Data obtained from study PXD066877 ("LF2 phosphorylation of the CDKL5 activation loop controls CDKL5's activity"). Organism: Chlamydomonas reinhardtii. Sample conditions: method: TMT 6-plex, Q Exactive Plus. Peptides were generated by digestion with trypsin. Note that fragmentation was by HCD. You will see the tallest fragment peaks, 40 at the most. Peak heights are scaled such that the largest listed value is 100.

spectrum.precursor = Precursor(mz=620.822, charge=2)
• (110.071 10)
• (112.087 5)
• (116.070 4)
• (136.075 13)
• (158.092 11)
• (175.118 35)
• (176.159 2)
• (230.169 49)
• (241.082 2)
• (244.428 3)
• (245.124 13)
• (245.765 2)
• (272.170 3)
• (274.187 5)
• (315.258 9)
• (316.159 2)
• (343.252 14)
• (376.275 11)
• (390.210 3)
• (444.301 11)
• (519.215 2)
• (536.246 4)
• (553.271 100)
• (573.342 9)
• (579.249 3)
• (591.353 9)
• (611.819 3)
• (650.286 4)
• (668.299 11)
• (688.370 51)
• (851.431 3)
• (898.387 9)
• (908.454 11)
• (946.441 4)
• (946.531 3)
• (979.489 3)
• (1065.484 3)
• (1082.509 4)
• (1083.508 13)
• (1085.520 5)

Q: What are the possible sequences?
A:
- (+229.16)-LTEN(+0.98)YGASR | firm

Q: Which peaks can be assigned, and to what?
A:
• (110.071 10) unknown
• (112.087 5) imm R-NH3
• (116.070 4) unknown
• (136.075 13) imm Y
• (158.092 11) y1-NH3
• (175.118 35) y1
• (176.159 2) unknown
• (230.169 49) cleaved tag
• (241.082 2) unknown
• (244.428 3) unknown
• (245.124 13) y2-NH3
• (245.765 2) unknown
• (272.170 3) unknown
• (274.187 5) unknown
• (315.258 9) a1
• (316.159 2) y3-NH3
• (343.252 14) b1
• (376.275 11) unknown
• (390.210 3) y4
• (444.301 11) b2
• (519.215 2) unknown
• (536.246 4) y5-NH3
• (553.271 100) y5
• (573.342 9) b3
• (579.249 3) unknown
• (591.353 9) unknown
• (611.819 3) p-H2O++
• (650.286 4) y6-H2O
• (668.299 11) y6
• (688.370 51) b4
• (851.431 3) b5
• (898.387 9) y8
• (908.454 11) b6
• (946.441 4) unknown
• (946.531 3) unknown
• (979.489 3) b7
• (1065.484 3) unknown
• (1082.509 4) unknown
• (1083.508 13) unknown
• (1085.520 5) unknown

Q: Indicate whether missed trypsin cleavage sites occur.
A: No, none.

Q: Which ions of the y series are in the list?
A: y1, y4, y5, y6 and y8.

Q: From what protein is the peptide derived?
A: E1 ubiquitin-activating enzyme (CHLRE_09g386400v5, A8J1C1), residues 614 to 622.